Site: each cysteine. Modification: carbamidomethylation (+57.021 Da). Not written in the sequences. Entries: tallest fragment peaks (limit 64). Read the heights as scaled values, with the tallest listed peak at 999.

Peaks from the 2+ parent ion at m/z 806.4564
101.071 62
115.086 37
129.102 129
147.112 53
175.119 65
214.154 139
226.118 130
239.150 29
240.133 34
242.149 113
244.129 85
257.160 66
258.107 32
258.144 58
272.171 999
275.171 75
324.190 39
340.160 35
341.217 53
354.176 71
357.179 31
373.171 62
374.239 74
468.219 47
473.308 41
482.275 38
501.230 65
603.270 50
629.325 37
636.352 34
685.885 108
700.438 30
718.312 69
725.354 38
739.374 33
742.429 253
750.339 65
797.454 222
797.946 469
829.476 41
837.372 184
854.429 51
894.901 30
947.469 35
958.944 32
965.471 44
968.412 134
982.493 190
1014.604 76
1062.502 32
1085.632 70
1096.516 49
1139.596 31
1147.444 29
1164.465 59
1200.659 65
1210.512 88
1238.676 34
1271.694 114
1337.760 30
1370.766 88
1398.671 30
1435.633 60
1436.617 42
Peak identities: 101.07 immonium Q; 129.10 y1-H2O; 147.11 y1; 257.16 y2-H2O; 258.11 int(EGA); 258.14 y2-NH3; 275.17 y2; 324.19 b3-H2O; 357.18 int(EGAV); 374.24 y3; 473.31 y4; 700.44 y7; 797.45 precursor-H2O++; 797.95 precursor-NH3++; 829.48 y8; 1014.60 y10; 1085.63 y11; 1139.60 b12; 1238.68 b13; 1337.76 b14
Matches:
- EIVANAGKEGAVVVQK - almost certain, 99%
Modifications: none
Calculated mass: 1610.8992 Da
Error: -0.6 ppm
Share of listed intensity explained: 29%
Bonds covered: 8 of 15
Stretches of unproven order: E1-N5, G7-K8, G10-V12
Further peaks fit a co-eluting peptide: SGVEQKPQQPQNQMSFSEDPR/3 at m/z 806.37, with 175.12 y1; 244.13 b3; 272.17 y2; 373.17 b4; 501.23 b5; 603.27 y5; 629.33 b6; 750.34 y6; 837.37 y7; 968.41 y8; 982.49 b9; 1210.51 y10; 1435.63 y12

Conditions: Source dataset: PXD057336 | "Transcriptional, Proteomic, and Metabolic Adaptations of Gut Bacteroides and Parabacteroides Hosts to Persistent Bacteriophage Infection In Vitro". Peptides were generated by digestion with trypsin. The mass spectrometer used was Orbitrap Exploris 480, with HCD as the fragmentation method.